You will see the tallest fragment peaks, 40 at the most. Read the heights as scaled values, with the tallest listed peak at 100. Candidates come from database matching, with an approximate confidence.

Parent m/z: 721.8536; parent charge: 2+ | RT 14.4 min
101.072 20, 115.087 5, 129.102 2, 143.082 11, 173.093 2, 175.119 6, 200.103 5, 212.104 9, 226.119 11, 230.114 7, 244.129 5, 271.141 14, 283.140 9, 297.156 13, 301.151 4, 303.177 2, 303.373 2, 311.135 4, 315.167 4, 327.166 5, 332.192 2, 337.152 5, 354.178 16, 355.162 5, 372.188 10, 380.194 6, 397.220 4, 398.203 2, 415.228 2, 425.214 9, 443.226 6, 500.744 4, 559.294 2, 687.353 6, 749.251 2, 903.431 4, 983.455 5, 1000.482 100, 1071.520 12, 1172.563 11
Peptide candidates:
  AAQTAPSEQQQQR (confidence 0.99)
Mods: none
Theoretical neutral mass: 1441.6910 Da
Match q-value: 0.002
Fragment annotation: imm(Q) = 101.072 | a2 = 115.087 | b2 = 143.082 | int(TA) = 173.093 | y1 = 175.119 | int(AQ) = 200.103 | int(QT-H2O) = 212.104 | int(QT) = 230.114 | b3 = 271.141 | int(AQT-H2O) = 283.140 | int(AQT) = 301.151 | y2 = 303.177 | b4-H2O = 354.178 | b4-NH3 = 355.162 | b4 = 372.188 | int(QTAP) = 398.203 | a5 = 415.228 | b5-H2O = 425.214 | b5 = 443.226 | y8++ = 500.744 | y4 = 559.294 | y5 = 687.353 | y7 = 903.431 | y8-NH3 = 983.455 | y8 = 1000.482 | y9 = 1071.520 | y10 = 1172.563

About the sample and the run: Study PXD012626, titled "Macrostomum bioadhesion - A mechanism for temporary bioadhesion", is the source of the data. This sample is of Macrostomum lignano origin. Conditions of this sample: strain: DV1; material: tail tissue; extract: deglycosylated. Enzyme used for proteolysis: trypsin. Acquired on Q Exactive with HCD.